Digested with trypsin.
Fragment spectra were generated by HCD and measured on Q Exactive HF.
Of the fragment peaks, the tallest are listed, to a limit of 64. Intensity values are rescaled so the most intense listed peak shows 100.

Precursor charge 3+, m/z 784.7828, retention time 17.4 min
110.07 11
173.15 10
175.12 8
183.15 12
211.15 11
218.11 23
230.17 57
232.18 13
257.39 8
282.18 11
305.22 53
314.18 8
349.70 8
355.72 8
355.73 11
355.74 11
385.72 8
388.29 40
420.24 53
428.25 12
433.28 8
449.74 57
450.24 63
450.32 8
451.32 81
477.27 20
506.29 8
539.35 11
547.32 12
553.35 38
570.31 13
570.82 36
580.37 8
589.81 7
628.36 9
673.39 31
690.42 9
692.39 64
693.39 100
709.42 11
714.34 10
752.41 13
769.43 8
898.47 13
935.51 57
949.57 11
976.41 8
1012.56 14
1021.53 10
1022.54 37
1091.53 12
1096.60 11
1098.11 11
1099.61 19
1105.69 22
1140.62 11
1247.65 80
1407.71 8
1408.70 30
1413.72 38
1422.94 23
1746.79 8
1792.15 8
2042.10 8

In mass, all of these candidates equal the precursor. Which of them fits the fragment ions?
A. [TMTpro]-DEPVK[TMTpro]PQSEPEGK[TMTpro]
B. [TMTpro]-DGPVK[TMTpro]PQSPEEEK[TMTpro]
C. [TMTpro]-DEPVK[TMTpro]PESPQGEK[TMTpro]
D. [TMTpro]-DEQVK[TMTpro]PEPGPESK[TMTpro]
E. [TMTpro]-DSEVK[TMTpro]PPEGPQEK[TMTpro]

Option B, [TMTpro]-DGPVK[TMTpro]PQSPEEEK[TMTpro].

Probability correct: 99%
Ion assignments: y1 at 451.32 | y8 at 1247.65 | y5 at 935.51 | intact tag at 305.22 | b1 at 420.24 | b5 2+ at 553.35 | y6 at 1022.54 | b4 at 673.39 | b5 at 1105.69 | b2 at 477.27 | y2 at 580.37